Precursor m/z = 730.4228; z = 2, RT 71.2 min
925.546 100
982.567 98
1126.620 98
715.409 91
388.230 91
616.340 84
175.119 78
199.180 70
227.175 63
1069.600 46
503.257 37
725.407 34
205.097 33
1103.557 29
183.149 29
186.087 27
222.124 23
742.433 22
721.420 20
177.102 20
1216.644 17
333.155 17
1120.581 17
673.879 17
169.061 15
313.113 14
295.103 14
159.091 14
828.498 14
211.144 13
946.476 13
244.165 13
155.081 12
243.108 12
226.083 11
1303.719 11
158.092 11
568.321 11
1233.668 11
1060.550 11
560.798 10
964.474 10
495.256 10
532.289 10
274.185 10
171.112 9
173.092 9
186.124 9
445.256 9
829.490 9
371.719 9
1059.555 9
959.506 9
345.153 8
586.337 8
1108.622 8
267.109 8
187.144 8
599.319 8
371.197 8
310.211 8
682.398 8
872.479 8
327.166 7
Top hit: ILIGSSFPLSGGRR
ID confidence: confident
Close rivals: none in contention
Mods: none; Molecular formula: C65H110N20O18; Calculated monoisotopic mass: 1458.8307 Da; Mass error: +0.2 ppm; Intensity explained: 28%; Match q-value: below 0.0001; From protein: Peptidyl arginine deiminase 2 (PADI2, F6ZCA4)
Ion assignments:
mz,ion
175.119,y1
532.289,y5
742.433,y7
371.719,y7^2
1120.581,y11
560.798,y11^2
1233.668,y12
673.879,y13^2
227.175,b2
158.092,y1-NH3
725.407,y7-NH3
872.479,y8-NH3
959.506,y9-NH3
1103.557,y11-NH3
1216.644,y12-NH3
199.180,a2
721.420,prec-H2O^2
568.321,int PLSGGR
Likely interfering peptide: FGQGSGPIVLDNVR (2+, m/z 729.89): b2 205.097, y2 274.185, b3 333.155, y3 388.230, y4 503.257, y5 616.340, y6 715.409, y7 828.498, y8 925.546, y9 982.567, y10 1069.600, y11 1126.620

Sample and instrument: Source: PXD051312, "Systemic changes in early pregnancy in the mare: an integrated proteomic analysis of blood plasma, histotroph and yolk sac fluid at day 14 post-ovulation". Sample: Equus caballus. Plasma lysed in Na2CO3 with inhibitors, sonicated, urea/thiourea denatured, reduced (DTT), alkylated (iodoacetamide), Lys-C/trypsin digested, lipids precipitated with formic acid, desalted; processed in batches of 12; LC-MS/MS on Orbitrap (Exactive Plus / Exploris 480). Proteins were digested with trypsin. Fragmentation was done with HCD.